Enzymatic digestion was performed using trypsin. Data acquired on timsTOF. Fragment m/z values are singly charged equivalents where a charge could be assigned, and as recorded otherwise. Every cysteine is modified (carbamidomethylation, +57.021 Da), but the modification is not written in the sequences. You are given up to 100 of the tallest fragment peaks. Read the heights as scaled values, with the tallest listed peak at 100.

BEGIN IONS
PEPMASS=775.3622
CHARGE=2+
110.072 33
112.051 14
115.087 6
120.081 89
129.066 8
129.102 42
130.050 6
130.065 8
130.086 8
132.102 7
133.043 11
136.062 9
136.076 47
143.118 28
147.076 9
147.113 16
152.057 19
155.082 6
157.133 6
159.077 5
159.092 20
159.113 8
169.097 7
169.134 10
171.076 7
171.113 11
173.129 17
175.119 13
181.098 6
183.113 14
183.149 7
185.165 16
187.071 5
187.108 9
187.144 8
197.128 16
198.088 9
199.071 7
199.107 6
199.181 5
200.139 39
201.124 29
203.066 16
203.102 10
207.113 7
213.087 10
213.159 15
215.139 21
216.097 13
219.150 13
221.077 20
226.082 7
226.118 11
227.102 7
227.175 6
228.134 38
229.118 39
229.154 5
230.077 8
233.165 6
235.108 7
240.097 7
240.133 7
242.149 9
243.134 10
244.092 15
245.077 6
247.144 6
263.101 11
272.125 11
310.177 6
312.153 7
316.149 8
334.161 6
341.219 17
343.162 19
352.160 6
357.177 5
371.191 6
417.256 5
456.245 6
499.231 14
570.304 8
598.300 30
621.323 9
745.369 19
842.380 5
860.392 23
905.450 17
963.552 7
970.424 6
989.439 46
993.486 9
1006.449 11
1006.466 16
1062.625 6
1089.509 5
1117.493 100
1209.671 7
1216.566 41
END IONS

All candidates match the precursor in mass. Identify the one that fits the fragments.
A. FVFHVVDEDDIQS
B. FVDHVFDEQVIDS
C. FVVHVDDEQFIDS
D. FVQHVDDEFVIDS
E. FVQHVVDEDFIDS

Answer B: FVDHVFDEQVIDS.

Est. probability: 0.99
Ion assignments:
ion	m/z
immonium H	110.072
immonium F	120.081
y2-H2O+	203.066
a2+	219.150
y2+	221.077
b2+	247.144
y3-H2O+	316.149
y3+	334.161
int QVI	341.219
int VDH	352.160
int EQV	357.177
int QVID	456.245
b4+	499.231
a5+	570.304
b5+	598.300
b6+	745.369
b7-H2O+	842.380
b7+	860.392
b8+	989.439
a9+	1089.509
b9+	1117.493
b10+	1216.566